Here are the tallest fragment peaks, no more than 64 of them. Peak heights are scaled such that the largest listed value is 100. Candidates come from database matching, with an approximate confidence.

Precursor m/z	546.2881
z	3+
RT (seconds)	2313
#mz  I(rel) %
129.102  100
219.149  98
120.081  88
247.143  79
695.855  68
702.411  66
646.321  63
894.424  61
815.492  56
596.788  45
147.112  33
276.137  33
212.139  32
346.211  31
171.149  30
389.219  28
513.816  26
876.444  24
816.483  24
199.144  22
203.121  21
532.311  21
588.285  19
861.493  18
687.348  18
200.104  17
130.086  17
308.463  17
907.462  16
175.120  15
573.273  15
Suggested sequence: VFVVVGC[Carbamidomethyl]GGDRDKTK [high]
Mods: carbamidomethylation on C7
Molecular formula: C70H117N21O22S
Theoretical neutral mass: 1635.8403 Da
Error: +1.3 ppm
Matched intensity: 60%
From protein: UDP-N-acetylmuramoyl-L-alanyl-D-glutamate--2,6-diaminopimelate ligase (murE, A0ABN3Z842)
Organism: Bacillus atrophaeus
Measured neutral mass: 1635.842 Da
Stretches of unproven order: V1-F2, V5-C7, G8-T14
Assignments: immonium F at 120.081, y1-18 at 129.102, y1-17 at 130.086, y1 at 147.112, VV-28 internal at 171.149, VV internal at 199.144, a2 at 219.149, b2 at 247.143, b3 at 346.211, y11^2+ at 596.788, y12^2+ at 646.321, y13-17^2+ at 687.348, y13^2+ at 695.855, y8 at 876.444

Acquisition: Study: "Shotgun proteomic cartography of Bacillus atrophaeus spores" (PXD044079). This sample is of Bacillus atrophaeus ATCC 9372 origin. Conditions of this sample: strain: ATCC 9372; material: spores; extract: SDS-PAGE single band, trypsin digest. Peptides were generated by digestion with trypsin. Acquisition was done on Q Exactive HF.